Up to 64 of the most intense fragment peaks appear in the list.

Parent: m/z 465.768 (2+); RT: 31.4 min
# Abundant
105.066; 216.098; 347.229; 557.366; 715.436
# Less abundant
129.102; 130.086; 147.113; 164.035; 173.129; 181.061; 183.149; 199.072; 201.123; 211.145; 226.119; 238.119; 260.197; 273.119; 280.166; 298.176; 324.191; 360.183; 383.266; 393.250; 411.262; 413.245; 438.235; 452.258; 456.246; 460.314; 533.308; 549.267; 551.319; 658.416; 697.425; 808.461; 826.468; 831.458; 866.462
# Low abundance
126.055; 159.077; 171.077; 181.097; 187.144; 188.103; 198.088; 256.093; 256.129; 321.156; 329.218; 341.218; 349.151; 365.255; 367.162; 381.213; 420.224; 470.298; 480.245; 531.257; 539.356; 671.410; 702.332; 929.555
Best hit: SQGTPISLK
Conf.: very high, 99%
Modified residues: none; Elemental formula: C40H71N11O14; Intensity explained: 68%; Protein: Chromatin assembly factor 1 subunit A (CHAF1A, Q13111); Location: 862-870; Taxon: Homo sapiens; Stretches of unproven order: S1-Q2
Matched peaks: 129.102 y1-H2O | 130.086 y1-NH3 | 147.113 y1 | 159.077 internal GT | 173.129 internal IS-CO | 183.149 internal PI-CO | 188.103 a2 | 198.088 b2-H2O | 199.072 b2-NH3 | 201.123 internal IS | 211.145 internal PI | 216.098 b2 | 238.119 internal GTP-H2O | 256.093 b3-NH3 | 256.129 internal GTP | 260.197 y2 | 273.119 b3 | 280.166 internal PIS-H2O | 298.176 internal PIS | 329.218 y3-H2O | 347.229 y3 | 411.262 internal PISL | 413.245 y8-H2O 2+ | 460.314 y4 | 539.356 y5-H2O | 557.366 y5 | 658.416 y6 | 697.425 y7-H2O | 715.436 y7 | 826.468 y8-NH3

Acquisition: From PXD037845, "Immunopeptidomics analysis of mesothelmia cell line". Material from Homo sapiens was analysed. No protease was added before measurement. Acquisition instrument: Orbitrap Fusion.